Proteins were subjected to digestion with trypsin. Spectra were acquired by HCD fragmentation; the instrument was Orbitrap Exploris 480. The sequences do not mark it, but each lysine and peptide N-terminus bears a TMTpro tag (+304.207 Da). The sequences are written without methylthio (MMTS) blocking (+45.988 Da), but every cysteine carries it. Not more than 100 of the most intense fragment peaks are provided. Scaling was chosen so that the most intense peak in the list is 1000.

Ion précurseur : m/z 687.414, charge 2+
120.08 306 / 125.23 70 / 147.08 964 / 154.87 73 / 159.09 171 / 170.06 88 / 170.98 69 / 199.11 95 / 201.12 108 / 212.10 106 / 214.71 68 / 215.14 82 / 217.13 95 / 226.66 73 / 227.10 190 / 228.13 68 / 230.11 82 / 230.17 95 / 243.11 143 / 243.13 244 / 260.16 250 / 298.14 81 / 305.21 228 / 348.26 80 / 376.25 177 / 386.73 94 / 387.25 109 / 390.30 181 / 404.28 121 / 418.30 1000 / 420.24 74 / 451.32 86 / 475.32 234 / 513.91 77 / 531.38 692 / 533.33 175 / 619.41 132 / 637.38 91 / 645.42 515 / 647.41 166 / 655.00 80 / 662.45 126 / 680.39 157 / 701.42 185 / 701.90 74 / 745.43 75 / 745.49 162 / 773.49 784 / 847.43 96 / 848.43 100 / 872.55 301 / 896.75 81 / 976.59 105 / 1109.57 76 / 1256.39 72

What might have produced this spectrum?
* LINQVLELQ [99%]

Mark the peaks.
y1 147.08
IN internal 228.13
NQ internal 243.11
y2-17 243.13
y2 260.16
cleaved tag 305.21
a1 390.30
b1 418.30
b2 531.38
b3 645.42
a4 745.49
b4 773.49
b5 872.55

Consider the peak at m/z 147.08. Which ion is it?
At m/z 147.08 the ion is y1, which denotes the last residue (Q), charge 1+.